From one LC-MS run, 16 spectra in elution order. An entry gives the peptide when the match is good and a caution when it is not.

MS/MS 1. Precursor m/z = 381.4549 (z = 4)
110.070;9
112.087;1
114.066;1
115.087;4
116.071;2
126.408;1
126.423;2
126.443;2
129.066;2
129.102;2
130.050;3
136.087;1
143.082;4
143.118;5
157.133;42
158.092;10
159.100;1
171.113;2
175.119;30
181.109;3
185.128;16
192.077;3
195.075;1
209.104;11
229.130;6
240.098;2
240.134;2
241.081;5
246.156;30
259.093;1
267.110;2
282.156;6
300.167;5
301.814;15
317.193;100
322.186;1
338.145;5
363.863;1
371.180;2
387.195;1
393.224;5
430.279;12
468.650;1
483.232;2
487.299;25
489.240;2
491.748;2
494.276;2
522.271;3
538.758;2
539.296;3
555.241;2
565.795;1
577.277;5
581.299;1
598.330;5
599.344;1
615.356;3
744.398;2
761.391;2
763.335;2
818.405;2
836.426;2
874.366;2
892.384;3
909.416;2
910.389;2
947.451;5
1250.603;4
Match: ALAHEKEEQGLAAR (prob. 99%)
Bonds covered: 10 of 13
Source protein: Chitin biosynthesis protein CHS5 (SMACR_05204, A0A8S8ZQU9)
Measured neutral mass: 1521.790 Da
Assignments: 317.193 y3; 157.133 a2; 175.119 y1; 246.156 y2; 487.299 y5; 185.128 b2; 430.279 y4; 209.104 internal AH; 158.092 y1-NH3; 110.070 immonium H; 229.130 y2-NH3; 338.145 internal AHE; 598.330 y6-NH3; 300.167 y3-NH3; 143.118 internal GL-CO; 393.224 b4; 241.081 internal EE-H2O; 143.082 internal AA; 1250.603 y11-NH3; 115.087 internal AA-CO; 522.271 b5; 181.109 internal AH-CO; 615.356 y6; 538.758 b10-NH3^2; 267.110 internal HE; 494.276 a5; 761.391 b7-H2O; 171.113 internal GL; 744.398 y7; 322.186 internal LAH; 565.795 y10^2; 159.100 y3^2; 112.087 immonium R-NH3; 259.093 internal EE

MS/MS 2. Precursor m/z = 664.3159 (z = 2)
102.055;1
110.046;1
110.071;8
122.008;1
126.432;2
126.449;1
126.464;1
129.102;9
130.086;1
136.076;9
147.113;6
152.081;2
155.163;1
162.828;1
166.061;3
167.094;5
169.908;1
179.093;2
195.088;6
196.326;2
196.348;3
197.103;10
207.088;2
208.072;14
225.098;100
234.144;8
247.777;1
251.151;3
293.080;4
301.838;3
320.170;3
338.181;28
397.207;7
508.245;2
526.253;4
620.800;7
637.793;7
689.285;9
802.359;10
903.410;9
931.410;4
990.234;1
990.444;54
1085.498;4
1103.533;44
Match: SHLSTIM(+31.99)EYSK (prob. 85%) or something unlisted (prob. 15%)
Bonds covered: 9 of 10
Source protein: Spo76 protein (SPO76, Q9UVY6)
Measured neutral mass: 1326.617 Da
Assignments: 225.098 b2; 990.444 y8; 1103.533 y9; 338.181 b3; 197.103 a2; 802.359 y6; 689.285 y5; 129.102 y1-H2O; 136.076 immonium Y; 903.410 y7; 234.144 y2; 110.071 immonium H; 620.800 y10^2; 397.207 y3; 147.113 y1; 931.410 b8; 293.080 internal M(+31.99)E; 526.253 b5; 1085.498 y9-H2O; 320.170 b6^2; 251.151 internal HL; 508.245 b5-H2O; 207.088 b2-H2O; 102.055 immonium E; 130.086 y1-NH3

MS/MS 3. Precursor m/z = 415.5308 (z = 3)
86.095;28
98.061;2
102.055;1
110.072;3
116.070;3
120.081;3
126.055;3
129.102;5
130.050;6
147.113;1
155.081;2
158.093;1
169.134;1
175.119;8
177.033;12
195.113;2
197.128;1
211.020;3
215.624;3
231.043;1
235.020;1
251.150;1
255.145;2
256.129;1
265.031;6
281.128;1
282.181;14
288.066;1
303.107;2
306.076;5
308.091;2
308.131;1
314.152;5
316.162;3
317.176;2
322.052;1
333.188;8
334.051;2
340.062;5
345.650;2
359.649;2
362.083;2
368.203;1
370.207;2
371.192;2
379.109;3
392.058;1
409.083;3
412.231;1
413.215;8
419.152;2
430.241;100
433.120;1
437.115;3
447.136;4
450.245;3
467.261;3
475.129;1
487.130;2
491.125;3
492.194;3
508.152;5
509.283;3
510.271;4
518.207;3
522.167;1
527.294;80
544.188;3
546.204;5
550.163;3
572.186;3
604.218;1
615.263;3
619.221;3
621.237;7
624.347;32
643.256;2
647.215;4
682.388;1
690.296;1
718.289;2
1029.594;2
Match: VC(+305.07)LPPPGTR (prob. 85%) or something unlisted (prob. 15%)
Bonds covered: 6 of 8
Source protein: Uncharacterized protein (SMACR_09191, A0A8S8ZWD1)
Measured neutral mass: 1243.571 Da
Assignments: 430.241 y4; 527.294 y5; 624.347 y6; 86.095 immonium L/I; 175.119 y1; 413.215 y4-NH3; 333.188 y3; 621.237 b3; 508.152 b2; 510.271 y5-NH3; 509.283 y5-H2O; 619.221 internal C(+305.07)LP; 316.162 y3-NH3; 215.624 y4^2; 718.289 b4; 195.113 internal PP; 255.145 y5-H2O^2; 155.081 internal PG; 412.231 y4-H2O; 690.296 a4; 522.167 internal C(+305.07)L; 256.129 internal PGT; 158.093 y1-NH3

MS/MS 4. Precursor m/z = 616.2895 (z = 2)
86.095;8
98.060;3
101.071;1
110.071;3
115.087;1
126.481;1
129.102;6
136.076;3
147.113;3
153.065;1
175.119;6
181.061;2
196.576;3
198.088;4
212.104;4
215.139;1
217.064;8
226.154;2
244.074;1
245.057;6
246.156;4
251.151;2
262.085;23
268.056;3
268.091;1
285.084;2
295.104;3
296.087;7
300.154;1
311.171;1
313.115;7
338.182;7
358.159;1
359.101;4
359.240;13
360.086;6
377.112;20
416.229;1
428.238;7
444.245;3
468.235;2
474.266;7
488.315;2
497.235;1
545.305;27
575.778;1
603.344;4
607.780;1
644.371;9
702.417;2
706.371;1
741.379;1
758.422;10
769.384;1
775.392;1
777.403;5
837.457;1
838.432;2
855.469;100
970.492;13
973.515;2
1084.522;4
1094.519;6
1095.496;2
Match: M(+15.99)NDPNVADLAR (prob. 99%)
Bonds covered: 9 of 10
Source protein: SGTA homodimerisation domain-containing protein (SMACR_03770, A0A8S8ZHQ7)
Measured neutral mass: 1230.564 Da
Assignments: 855.469 y8; 545.305 y5; 262.085 b2; 377.112 b3; 970.492 y9; 359.240 y3; 758.422 y7; 644.371 y6; 86.095 immonium L/I; 474.266 y4; 428.238 y8^2; 313.115 b3-CH4SO; 360.086 b3-NH3; 175.119 y1; 245.057 b2-NH3; 212.104 internal PN; 198.088 b2-CH4SO; 359.101 b3-H2O; 246.156 y2; 311.171 internal PNV; 497.235 internal PNVAD; 244.074 b2-H2O; 300.154 internal ADL; 607.780 p-NH3^2; 837.457 y8-H2O

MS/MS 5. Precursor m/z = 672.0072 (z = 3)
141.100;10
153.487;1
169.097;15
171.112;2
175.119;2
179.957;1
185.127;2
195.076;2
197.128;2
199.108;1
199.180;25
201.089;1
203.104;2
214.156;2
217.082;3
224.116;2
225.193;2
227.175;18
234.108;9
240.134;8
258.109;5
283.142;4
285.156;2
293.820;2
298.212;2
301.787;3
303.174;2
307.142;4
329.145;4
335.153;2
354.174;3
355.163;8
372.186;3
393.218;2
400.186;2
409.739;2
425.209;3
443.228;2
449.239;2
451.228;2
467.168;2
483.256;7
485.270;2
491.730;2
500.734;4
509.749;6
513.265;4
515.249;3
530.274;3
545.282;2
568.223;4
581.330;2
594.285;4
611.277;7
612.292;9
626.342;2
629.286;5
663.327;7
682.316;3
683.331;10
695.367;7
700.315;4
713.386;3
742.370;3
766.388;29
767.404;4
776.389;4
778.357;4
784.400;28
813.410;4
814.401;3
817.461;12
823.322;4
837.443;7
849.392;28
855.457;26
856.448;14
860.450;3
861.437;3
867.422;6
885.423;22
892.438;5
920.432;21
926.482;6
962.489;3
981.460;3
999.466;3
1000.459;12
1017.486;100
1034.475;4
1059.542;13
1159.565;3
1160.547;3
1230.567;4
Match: LLAGEAASAAAAPAADKEATTN (prob. 99%)
Bonds covered: 13 of 21
Source protein: PWWP domain-containing protein (SMACR_04341, A0A8S9A1I4)
Measured neutral mass: 2013.000 Da
Assignments: 1017.486 y10; 849.392 y8; 855.457 b10; 199.180 a2; 885.423 y20-H2O^2; 920.432 y9; 227.175 b2; 169.097 internal AP; 1000.459 y10-NH3; 234.108 y2; 355.163 internal PAAD; 240.134 internal AAP; 663.327 y6; 483.256 internal PAADK; 695.367 b8-H2O; 837.443 b10-H2O; 926.482 b11; 258.109 internal AGE; 778.357 y7; 329.145 internal AGEA; 500.734 y10-NH3^2; 713.386 b8; 1159.565 y12; 999.466 y10-H2O; 217.082 y2-NH3; 298.212 b3; 626.342 b7; 335.153 y3; 285.156 internal AAAA; 203.104 internal TT; 185.127 internal LA

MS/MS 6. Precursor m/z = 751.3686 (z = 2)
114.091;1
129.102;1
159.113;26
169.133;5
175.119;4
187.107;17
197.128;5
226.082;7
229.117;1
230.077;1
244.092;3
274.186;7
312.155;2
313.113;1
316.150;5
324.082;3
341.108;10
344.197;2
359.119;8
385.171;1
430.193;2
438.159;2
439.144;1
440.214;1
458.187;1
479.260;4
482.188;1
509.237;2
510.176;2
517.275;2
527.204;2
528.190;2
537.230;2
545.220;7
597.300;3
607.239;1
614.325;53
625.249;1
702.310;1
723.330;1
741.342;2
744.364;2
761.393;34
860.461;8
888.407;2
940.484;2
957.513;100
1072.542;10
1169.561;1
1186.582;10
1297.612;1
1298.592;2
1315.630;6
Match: SVENDPVFPNEVR (prob. 99%)
Bonds covered: 10 of 12
Source protein: Dienelactone hydrolase domain-containing protein (SMACR_06577, A0A8S8ZXI1)
Measured neutral mass: 1500.723 Da
Assignments: 957.513 y8; 614.325 y5; 761.393 y6; 159.113 a2; 187.107 b2; 1072.542 y9; 1186.582 y10; 341.108 internal END-H2O; 359.119 internal END; 860.461 y7; 545.220 b5; 226.082 internal EN-H2O; 274.186 y2; 1315.630 y11; 169.133 internal PV-CO; 197.128 internal PV; 316.150 b3; 479.260 y8^2; 175.119 y1; 597.300 y5-NH3; 244.092 internal EN; 528.190 b5-NH3; 344.197 internal PVF; 517.275 y4; 940.484 y8-NH3; 527.204 b5-H2O; 888.407 b8; 1298.592 y11-NH3; 741.342 b7; 430.193 b4; 744.364 y6-NH3; 312.155 internal DPV; 1169.561 y10-NH3; 625.249 b6-NH3; 440.214 internal PNEV; 230.077 internal ND; 458.187 internal VEND; 229.117 internal VE; 1297.612 y11-H2O; 723.330 b7-H2O

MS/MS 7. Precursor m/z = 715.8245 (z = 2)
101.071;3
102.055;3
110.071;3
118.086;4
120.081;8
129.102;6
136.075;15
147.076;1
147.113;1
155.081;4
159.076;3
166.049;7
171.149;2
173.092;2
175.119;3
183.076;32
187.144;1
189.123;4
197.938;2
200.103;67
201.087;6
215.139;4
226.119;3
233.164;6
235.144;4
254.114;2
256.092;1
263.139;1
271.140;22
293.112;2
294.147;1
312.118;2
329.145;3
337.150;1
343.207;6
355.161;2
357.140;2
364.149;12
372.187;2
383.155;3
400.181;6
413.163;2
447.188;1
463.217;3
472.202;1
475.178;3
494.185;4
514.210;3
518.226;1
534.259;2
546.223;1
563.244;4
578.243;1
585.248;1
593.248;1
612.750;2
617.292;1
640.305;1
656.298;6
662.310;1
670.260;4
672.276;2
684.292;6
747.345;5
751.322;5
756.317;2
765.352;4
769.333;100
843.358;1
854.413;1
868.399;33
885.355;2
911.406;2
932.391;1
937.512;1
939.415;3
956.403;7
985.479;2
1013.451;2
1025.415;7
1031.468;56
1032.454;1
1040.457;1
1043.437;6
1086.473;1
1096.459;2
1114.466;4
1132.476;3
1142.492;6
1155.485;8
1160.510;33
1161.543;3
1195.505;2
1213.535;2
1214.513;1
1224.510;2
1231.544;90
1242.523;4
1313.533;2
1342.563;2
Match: AQAEYVPSATDSAV + a sodium ion in place of a proton (+21.982 Da) (site open) (prob. 90%)
Source protein: RNA helicase (SMACR_03227, A0A8S8ZZ79)
Measured neutral mass: 1429.634 Da
Assignments: 769.333 y8; 1231.544 y12; 200.103 b2; 1031.468 y10; 1160.510 y11; 868.399 y9; 183.076 b2-NH3; 271.140 b3; 136.075 immonium Y; 364.149 internal AEY; 1155.485 b11; 400.181 b4; 201.087 internal AE; 1142.492 y11-H2O; 751.322 y8-H2O; 155.081 internal AT-H2O; 235.144 internal YV-CO; 563.244 b5; 118.086 y1; 494.185 internal PSATD(+21.98); 189.123 y2; 1242.523 b12; 383.155 b4-NH3; 159.076 internal SA; 102.055 immonium E; 463.217 internal AEYV; 514.210 y5; 329.145 internal QAE; 101.071 immonium Q; 1213.535 y12-H2O; 173.092 internal AT; 293.112 internal EY; 413.163 y4; 372.187 a4; 1342.563 y13-NH3; 254.114 b3-NH3; 672.276 y7; 1224.510 b12-H2O; 1013.451 y10-H2O; 546.223 b5-NH3; 585.248 y6; 263.139 internal YV; 662.310 b6

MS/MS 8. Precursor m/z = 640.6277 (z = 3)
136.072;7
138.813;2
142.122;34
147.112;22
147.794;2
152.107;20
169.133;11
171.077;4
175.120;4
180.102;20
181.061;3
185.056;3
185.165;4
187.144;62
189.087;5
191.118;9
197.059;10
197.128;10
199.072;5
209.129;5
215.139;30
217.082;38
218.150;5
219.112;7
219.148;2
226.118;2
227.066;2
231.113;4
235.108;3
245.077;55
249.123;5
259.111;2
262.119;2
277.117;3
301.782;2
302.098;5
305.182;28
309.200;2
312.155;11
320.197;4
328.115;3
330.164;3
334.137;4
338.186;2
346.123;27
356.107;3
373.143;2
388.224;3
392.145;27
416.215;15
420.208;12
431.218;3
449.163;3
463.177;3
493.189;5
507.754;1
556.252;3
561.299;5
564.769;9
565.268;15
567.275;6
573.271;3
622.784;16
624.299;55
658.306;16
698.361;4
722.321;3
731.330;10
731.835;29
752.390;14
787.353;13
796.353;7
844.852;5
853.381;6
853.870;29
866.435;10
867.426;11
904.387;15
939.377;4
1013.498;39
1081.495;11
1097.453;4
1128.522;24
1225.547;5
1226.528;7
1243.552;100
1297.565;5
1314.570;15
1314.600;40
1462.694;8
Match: LTDEFAN(+0.98)DFNKGFDSAK (prob. 98%)
Bonds covered: 15 of 16
Source protein: Heat shock protein 60 (SMACR_02337, A0A8S8ZTK5)
Measured neutral mass: 1918.861 Da
Assignments: 1243.552 y11; 187.144 a2; 624.299 y6; 245.077 internal DE; 1314.600 y12; 1013.498 y9; 217.082 internal TD; 215.139 b2; 305.182 y3; 392.145 internal DEF; 346.123 internal TDE; 1128.522 y10; 147.112 y1; 752.390 y7; 787.353 y14-NH3^2; 420.208 y4; 312.155 b3-H2O; 197.128 b2-H2O; 731.330 y13^2; 866.435 y8; 191.118 internal FA-CO; 564.769 y10^2; 1226.528 y11-NH3; 219.112 internal FA; 567.275 y5; 853.381 y15^2; 1297.565 y12-NH3; 844.852 y15-NH3^2; 218.150 y2; 249.123 internal EF-CO; 1225.547 y11-H2O; 302.098 internal AN(+0.98)D; 493.189 internal TDEF; 189.087 internal TD-CO; 199.072 internal TD-H2O; 334.137 internal FAN(+0.98); 449.163 internal FAN(+0.98)D; 722.321 y13-H2O^2; 277.117 internal EF; 328.115 internal TDE-H2O; 330.164 b3; 556.252 y10-NH3^2; 262.119 internal FN; 227.066 internal DE-H2O

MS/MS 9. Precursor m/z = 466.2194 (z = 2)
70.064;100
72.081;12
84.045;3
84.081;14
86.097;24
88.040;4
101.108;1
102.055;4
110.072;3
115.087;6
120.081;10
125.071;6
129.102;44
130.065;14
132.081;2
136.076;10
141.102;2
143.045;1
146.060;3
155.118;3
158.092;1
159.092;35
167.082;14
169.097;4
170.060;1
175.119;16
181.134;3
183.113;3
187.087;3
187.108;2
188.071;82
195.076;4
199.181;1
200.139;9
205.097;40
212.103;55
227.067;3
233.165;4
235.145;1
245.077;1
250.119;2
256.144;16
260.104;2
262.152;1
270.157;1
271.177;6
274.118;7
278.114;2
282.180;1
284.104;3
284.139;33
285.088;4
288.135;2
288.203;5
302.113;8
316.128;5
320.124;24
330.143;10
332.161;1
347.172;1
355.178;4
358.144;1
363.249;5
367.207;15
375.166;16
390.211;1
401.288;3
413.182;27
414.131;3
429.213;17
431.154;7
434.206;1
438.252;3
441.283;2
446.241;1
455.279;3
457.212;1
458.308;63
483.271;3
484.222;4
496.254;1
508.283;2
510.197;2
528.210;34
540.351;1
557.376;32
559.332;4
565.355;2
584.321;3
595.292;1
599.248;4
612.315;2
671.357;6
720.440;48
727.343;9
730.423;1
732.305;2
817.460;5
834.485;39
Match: no peptide assigned
Measured neutral mass: 930.424 Da

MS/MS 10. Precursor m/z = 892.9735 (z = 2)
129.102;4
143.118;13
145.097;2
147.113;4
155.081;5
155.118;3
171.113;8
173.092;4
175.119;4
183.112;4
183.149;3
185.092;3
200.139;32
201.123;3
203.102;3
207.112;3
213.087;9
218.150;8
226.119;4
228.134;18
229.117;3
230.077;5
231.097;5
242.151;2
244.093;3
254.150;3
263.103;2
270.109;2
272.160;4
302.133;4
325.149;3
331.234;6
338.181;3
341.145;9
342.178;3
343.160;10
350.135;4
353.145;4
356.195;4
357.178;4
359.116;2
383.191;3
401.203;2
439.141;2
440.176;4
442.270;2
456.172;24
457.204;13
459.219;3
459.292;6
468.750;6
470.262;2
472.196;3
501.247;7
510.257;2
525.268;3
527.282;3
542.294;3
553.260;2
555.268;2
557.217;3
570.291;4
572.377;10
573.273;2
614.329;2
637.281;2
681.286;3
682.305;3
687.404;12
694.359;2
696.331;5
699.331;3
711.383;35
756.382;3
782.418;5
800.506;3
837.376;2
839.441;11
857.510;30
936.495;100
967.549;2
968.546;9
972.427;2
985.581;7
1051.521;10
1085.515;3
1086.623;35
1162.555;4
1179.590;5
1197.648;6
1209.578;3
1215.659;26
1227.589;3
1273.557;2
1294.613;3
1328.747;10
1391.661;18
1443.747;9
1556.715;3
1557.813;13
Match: NINDLETQGIDLQIAK (prob. 99%)
Bonds covered: 12 of 15
Source protein: Uncharacterized protein (SMACR_00711, A0A8S8ZSX0)
Measured neutral mass: 1783.932 Da
Assignments: 1086.623 y10; 200.139 a2; 857.510 y8; 1215.659 y11; 228.134 b2; 457.204 b4; 1557.813 y14; 687.404 y6; 572.377 y5; 343.160 internal IND; 1328.747 y12; 968.546 y9-NH3; 218.150 y2; 331.234 y3; 459.292 y4; 1197.648 y11-H2O; 147.113 y1; 570.291 b5; 129.102 y1-H2O; 440.176 b4-NH3; 357.178 internal DLQ; 542.294 a5; 699.331 b6; 201.123 y2-NH3; 342.178 b3; 682.305 b6-NH3; 325.149 b3-NH3; 442.270 y4-NH3; 553.260 b5-NH3; 967.549 y9-H2O; 470.262 internal IDLQ

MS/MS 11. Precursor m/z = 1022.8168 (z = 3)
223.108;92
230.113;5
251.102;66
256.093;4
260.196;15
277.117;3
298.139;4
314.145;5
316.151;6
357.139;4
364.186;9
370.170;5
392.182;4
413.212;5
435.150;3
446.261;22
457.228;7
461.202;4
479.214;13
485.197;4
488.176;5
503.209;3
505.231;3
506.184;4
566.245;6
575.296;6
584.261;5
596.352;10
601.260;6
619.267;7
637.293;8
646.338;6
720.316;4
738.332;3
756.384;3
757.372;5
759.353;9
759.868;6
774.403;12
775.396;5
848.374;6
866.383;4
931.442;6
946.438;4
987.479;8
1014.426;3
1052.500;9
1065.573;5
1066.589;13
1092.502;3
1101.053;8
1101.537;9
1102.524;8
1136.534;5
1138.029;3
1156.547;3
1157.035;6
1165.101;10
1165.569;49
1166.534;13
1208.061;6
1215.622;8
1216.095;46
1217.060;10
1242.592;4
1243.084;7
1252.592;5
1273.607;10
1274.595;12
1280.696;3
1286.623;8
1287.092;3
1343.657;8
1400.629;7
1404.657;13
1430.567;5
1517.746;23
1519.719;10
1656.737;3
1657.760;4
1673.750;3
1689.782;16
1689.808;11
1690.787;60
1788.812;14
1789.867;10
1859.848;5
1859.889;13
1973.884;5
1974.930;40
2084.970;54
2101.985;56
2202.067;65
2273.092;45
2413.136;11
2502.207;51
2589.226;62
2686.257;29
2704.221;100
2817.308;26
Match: SYIDSATGAVQNAVGN(+0.98)IMGNRGDQAEGELK (prob. 95%)
Bonds covered: 21 of 29
Source protein: CsbD-like domain-containing protein (SMACR_07519, A0A8S8ZYG0)
Measured neutral mass: 3065.429 Da
Assignments: 223.108 a2; 251.102 b2; 2101.985 y20; 2084.970 y20-NH3; 2686.257 y27-NH3; 1517.746 y14; 446.261 y4; 1689.782 y16; 260.196 y2; 1859.889 y18; 1404.657 y13; 479.214 b4; 774.403 y7; 2413.136 y24-NH3; 1273.607 y12; 1052.500 b21-NH3^2; 364.186 b3; 1101.053 y21^2; 987.479 y19^2; 637.293 b6; 619.267 b6-H2O; 1243.084 y25-NH3^2 13C; 566.245 b5; 575.296 y5; 316.151 internal IDS; 848.374 b9-H2O; 646.338 y6; 413.212 internal AVQN; 230.113 internal ATG; 757.372 y7-NH3; 1136.534 y22^2; 314.145 internal QNA; 946.438 y9; 720.316 b7-H2O; 298.139 internal IDS-H2O; 392.182 internal YID; 866.383 b9; 461.202 b4-H2O; 1242.592 y25-NH3^2; 1092.502 y21-NH3^2; 1138.029 b23-H2O^2; 756.384 y7-H2O; 1156.547 y23-NH3^2; 738.332 b7

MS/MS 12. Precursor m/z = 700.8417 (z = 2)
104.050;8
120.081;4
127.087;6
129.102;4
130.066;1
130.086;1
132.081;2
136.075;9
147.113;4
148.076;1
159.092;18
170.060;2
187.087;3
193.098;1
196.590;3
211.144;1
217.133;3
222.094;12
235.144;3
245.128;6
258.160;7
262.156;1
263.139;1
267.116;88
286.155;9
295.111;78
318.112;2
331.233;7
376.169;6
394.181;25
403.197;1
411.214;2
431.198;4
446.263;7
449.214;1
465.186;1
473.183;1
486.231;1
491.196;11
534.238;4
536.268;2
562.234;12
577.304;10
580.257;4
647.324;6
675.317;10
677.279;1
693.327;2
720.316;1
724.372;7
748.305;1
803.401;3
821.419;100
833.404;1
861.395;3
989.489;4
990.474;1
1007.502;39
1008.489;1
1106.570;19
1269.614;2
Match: MYVWPFMDALK (prob. 99%)
Bonds covered: 9 of 10
Source protein: beta-glucosidase (SMACR_03290, A0A8S9A298)
Measured neutral mass: 1399.669 Da
Assignments: 821.419 y7; 267.116 a2; 295.111 b2; 1007.502 y8; 394.181 b3; 1106.570 y9; 159.092 immonium W; 562.234 internal PFMDA; 491.196 internal PFMD; 675.317 internal PFMDAL; 577.304 y5; 286.155 internal VW; 136.075 immonium Y; 104.050 immonium M; 724.372 y6; 331.233 y3; 258.160 internal VW-CO; 446.263 y4; 376.169 b3-H2O; 245.128 internal PF; 431.198 internal MDAL; 580.257 b4; 989.489 y8-H2O; 147.113 y1; 120.081 immonium F; 129.102 y1-H2O; 217.133 internal PF-CO; 235.144 internal YV-CO; 803.401 y7-H2O; 1269.614 y10; 318.112 internal MDA; 411.214 y7^2; 130.086 y1-NH3; 990.474 y8-NH3; 263.139 internal YV

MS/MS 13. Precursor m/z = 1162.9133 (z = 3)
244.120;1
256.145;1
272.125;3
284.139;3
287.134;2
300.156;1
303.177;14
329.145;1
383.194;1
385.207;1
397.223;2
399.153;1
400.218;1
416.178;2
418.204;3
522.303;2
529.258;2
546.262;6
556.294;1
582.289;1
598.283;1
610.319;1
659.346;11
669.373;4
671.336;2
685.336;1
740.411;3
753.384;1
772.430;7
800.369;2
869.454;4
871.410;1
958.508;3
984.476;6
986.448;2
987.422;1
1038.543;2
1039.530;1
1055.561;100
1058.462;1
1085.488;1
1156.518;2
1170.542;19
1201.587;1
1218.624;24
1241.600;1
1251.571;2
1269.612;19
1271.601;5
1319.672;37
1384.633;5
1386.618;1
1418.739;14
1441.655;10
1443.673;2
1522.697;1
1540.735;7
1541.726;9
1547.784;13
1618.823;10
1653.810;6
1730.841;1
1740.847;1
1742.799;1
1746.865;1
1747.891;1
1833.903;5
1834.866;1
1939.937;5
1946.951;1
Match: LASLHFAEDADVN(+0.98)GVLSQAEVTYPWLLQDGAR (prob. 99%)
Bonds covered: 24 of 31
Source protein: ATP citrate synthase (acl2, A0A8S8ZNP2)
Measured neutral mass: 3485.718 Da
Assignments: 1055.561 y9; 1319.672 y11; 1218.624 y10; 1269.612 b12; 1170.542 b11; 303.177 y3; 1418.739 y12; 1547.784 y13; 659.346 y6; 1441.655 b14; 1618.823 y14; 1541.726 b15 13C; 1540.735 b15; 772.430 y7; 1653.810 b16; 546.262 y5; 984.476 b9; 1384.633 b13; 1833.903 y16; 1939.937 b19; 869.454 b8; 669.373 b6; 284.139 internal PW; 958.508 y8; 272.125 internal VN(+0.98)G; 740.411 b7; 418.204 y4; 397.223 internal PWL; 522.303 b5; 287.134 internal SQA; 416.178 internal SQAE; 1038.543 y9-NH3; 385.207 internal N(+0.98)GVL; 256.145 internal PW-CO; 1740.847 b17; 329.145 internal QAE; 400.218 internal LSQA; 300.156 internal AEV; 1746.865 y15

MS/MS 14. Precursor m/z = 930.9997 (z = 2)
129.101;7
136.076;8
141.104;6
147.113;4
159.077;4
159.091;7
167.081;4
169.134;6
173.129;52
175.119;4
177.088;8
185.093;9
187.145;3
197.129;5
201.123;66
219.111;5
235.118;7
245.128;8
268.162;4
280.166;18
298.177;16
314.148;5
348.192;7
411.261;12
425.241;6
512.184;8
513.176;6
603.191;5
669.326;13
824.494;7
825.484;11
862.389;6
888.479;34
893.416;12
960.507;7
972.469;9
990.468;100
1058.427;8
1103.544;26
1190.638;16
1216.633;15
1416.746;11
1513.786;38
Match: TVFPSLLLPHSPTFFSA (prob. 99%)
Bonds covered: 9 of 16
Source protein: Importin N-terminal domain-containing protein (SMACR_04697, A0A8S8ZN91)
Measured neutral mass: 1859.985 Da
Assignments: 990.468 y9; 201.123 b2; 173.129 a2; 1513.786 y14; 1103.544 y10; 280.166 internal PSL-H2O; 298.177 internal PSL; 1216.633 y11; 669.326 y6; 411.261 internal PSLL; 893.416 y8; 1416.746 y13; 185.093 internal PS; 972.469 y9-H2O; 177.088 y2; 245.128 internal FP; 348.192 b3; 235.118 internal PH; 167.081 internal PS-H2O; 159.077 y2-H2O

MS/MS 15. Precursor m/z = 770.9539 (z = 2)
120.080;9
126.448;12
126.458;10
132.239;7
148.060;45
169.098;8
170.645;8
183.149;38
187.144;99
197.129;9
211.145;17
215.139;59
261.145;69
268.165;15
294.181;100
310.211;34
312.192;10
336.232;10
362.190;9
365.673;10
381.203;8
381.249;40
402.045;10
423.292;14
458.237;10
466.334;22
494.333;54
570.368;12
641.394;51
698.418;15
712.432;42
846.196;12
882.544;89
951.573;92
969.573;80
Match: APVLIFAGISPITIE (prob. 99%)
Bonds covered: 11 of 14
Source protein: Pyruvate decarboxylase (SMACR_04539, A0A8S8ZR47)
Measured neutral mass: 1539.893 Da
Assignments: 294.181 internal PIT-H2O; 187.144 internal IT-CO; 951.573 b10-H2O; 882.544 b9; 969.573 b10; 261.145 y2; 215.139 internal IT; 494.333 b5; 641.394 b6; 148.060 y1; 712.432 b7; 381.249 b4; 183.149 internal PI-CO; 310.211 internal PVL; 211.145 internal PI; 268.165 b3; 423.292 internal PVLI; 570.368 internal PVLIF; 312.192 internal PIT; 362.190 y3; 197.129 internal PV; 120.080 immonium F; 169.098 b2

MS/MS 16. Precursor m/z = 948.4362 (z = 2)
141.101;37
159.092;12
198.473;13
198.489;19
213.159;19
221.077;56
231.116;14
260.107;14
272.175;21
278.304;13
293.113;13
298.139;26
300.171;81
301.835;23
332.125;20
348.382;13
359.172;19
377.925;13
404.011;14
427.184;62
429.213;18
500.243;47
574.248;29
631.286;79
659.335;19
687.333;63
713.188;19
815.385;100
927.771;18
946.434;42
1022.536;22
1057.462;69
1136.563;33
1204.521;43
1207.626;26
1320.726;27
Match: LWEAMPAEEFIQMVSD (prob. 80%) or something unlisted (prob. 20%)
Measured neutral mass: 1894.858 Da
Assignments: 300.171 b2; 631.286 b5; 1057.462 b9; 687.333 internal PAEEFI; 427.184 internal PAEE; 221.077 y2; 500.243 b4; 1204.521 b10; 574.248 internal PAEEF; 298.139 internal PAE; 272.175 a2; 332.125 internal EAM; 359.172 internal QMV; 429.213 b3; 159.092 immonium W

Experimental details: Taxon: Sordaria macrospora. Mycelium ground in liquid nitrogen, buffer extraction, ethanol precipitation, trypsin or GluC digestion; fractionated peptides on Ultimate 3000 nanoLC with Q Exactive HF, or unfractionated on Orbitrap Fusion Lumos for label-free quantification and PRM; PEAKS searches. Sample details: strain: R19027 (wild type); genotype: wild type; genome: PRJNA391581; material: mycelium; time: 7 days; medium: BMM liquid medium; method: trypsin digestion, pH 8. Digestion protease: trypsin.